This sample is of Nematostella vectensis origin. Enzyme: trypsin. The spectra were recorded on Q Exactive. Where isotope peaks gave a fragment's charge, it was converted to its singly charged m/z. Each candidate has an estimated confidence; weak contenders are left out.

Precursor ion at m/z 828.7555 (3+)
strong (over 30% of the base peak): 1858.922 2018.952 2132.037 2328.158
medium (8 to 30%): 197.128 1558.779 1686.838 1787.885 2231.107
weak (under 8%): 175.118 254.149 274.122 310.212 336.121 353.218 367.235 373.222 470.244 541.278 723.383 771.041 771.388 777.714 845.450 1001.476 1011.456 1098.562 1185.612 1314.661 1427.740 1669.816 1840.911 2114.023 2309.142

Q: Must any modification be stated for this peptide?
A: Yes, specifically carbamidomethylation on C6.

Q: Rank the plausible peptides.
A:
  GVPVIC(cam)ATQMLESMVQNPRPTR - 99%

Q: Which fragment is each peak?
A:
mz,ion
175.118,y1+
197.128,internal-VP
254.149,b3+
274.122,internal-IC(cam)
310.212,internal-PVI
353.218,b4+
373.222,y3+
470.244,internal-PVIC(cam)
541.278,y9-NH3++
723.383,y6-NH3+
1001.476,y17-NH3++
1185.612,y10+
1314.661,y11+
1427.740,y12+
1558.779,y13+
1669.816,y14-NH3+
1686.838,y14+
1787.885,y15+
2018.952,y17+
2114.023,y18-H2O+
2132.037,y18+
2231.107,y19+
2328.158,y20+

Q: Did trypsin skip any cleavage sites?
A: No missed cleavages.

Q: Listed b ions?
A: b3 and b4.

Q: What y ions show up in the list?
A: y1, y3, y10, y11, y12, y13, y14, y15, y17, y18, y19 and y20.

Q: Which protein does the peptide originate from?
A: Pyruvate kinase (NEMVEDRAFT_v1g157664, A7RER9), residues 316 to 337.